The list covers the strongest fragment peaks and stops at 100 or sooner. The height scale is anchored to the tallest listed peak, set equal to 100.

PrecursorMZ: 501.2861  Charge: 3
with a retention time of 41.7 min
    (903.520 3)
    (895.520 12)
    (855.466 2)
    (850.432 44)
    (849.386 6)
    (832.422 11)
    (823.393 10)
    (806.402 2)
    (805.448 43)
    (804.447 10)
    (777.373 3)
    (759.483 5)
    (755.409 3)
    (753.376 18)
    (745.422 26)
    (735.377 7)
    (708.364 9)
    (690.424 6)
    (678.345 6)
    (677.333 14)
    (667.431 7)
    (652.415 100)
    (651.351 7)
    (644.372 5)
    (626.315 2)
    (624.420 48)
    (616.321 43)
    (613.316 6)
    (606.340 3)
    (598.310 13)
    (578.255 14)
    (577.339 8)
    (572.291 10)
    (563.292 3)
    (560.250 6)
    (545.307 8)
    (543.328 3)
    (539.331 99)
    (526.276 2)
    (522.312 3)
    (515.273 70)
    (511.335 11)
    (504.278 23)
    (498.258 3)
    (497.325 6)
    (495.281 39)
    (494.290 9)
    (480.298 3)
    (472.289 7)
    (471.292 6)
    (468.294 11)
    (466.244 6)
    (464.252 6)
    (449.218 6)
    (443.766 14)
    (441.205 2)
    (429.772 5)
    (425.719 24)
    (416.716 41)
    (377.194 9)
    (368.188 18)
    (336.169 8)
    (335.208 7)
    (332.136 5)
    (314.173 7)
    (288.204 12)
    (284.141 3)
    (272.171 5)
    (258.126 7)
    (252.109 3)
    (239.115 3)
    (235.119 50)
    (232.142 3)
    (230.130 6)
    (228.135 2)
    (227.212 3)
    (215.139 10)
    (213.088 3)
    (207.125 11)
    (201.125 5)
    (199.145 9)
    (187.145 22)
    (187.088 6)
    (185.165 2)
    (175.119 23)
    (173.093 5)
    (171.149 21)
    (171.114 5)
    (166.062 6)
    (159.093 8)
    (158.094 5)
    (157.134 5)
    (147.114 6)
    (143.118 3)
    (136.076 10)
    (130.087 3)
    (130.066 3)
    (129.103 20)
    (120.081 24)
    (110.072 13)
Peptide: RTPLAIPHTPWGR - 99%
Formula: C69H108N22O16
Theoretical neutral mass: 1500.8314 Da
Bond coverage: 8 of 12
Source protein: Protein phosphatase 1 regulatory subunit 15A (PPP1R15A, O75807)
Position in protein: 65-77
Species: Homo sapiens
Precursor neutral mass: 1500.836 Da
Order not shown by the fragments: R1-L4, P10-W11
Peak assignments: 175.119 -> y1 +R, 232.142 -> y2 +G, 515.273 -> y4 +PW, 616.321 -> y5 +T, 753.376 -> y6 +H, 377.194 -> y6(2+), 850.432 -> y7 +P, 425.719 -> y7(2+), 468.294 -> b4, 539.331 -> b5 +A, 652.415 -> b6 +I, 443.766 -> b8(2+) +PH, 494.290 -> b9(2+) +T, 158.094 -> y1-NH3, 598.310 -> y5-H2O, 735.377 -> y6-H2O, 368.188 -> y6-H2O(2+), 832.422 -> y7-H2O, 416.716 -> y7-H2O(2+), 511.335 -> a5, 624.420 -> a6, 495.281 -> prec-H2O(3+), 207.125 -> internal PH-CO, 235.119 -> internal PH, 239.115 -> internal HT, 284.141 -> internal PW, 336.169 -> internal PHT, 110.072 -> immonium H, 159.093 -> immonium W

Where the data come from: Sample origin: Homo sapiens. Peptide fragmentation: HCD.